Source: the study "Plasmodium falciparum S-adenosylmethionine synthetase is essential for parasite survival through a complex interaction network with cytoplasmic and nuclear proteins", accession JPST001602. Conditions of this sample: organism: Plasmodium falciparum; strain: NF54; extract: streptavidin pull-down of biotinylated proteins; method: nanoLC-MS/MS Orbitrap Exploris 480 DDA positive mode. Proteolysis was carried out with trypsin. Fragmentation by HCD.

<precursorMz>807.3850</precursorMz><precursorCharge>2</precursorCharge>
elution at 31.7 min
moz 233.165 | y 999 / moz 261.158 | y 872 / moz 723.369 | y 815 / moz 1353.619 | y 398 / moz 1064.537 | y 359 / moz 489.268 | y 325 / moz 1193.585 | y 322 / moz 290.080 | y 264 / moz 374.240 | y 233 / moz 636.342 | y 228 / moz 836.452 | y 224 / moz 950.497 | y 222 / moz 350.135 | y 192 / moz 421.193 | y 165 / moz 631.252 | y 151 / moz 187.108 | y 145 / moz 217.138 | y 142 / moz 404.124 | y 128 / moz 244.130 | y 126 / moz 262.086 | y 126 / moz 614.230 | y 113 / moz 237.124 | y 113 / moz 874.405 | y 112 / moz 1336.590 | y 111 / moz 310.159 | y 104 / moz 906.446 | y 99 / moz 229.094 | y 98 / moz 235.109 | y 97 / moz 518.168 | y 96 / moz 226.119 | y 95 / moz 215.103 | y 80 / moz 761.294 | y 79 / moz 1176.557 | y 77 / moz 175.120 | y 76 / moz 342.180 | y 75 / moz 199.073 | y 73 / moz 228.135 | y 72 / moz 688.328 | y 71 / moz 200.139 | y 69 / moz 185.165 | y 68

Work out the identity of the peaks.
200.139 internal-NI-CO | 228.135 internal-NI | 229.094 internal-NN | 233.165 a2 | 235.109 internal-SF | 244.130 y2-NH3 | 261.158 b2 | 262.086 internal-C[+57.0215]E-CO | 290.080 internal-C[+57.0215]E | 342.180 internal-NNI | 350.135 internal-SFD | 374.240 y3 | 404.124 internal-C[+57.0215]EN | 421.193 b3 | 489.268 y4 | 518.168 internal-C[+57.0215]ENN | 636.342 y5 | 723.369 y6 | 761.294 b6-NH3 | 836.452 y7 | 950.497 y8 | 1064.537 y9 | 1176.557 y10-NH3 | 1193.585 y10 | 1336.590 b11-NH3 | 1353.619 b11

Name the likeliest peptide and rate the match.
FLC[+57.0215]ENNISFDINK
P(correct): 0.99
Alternative assignments: none in contention

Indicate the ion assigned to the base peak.
m/z 233.165 represents a2, namely the first 2 residues (FL), charge 1+, minus CO.

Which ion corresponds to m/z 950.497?
Peak at m/z 950.497, assigned y8: the last 8 residues (NISFDINK), charge 1+.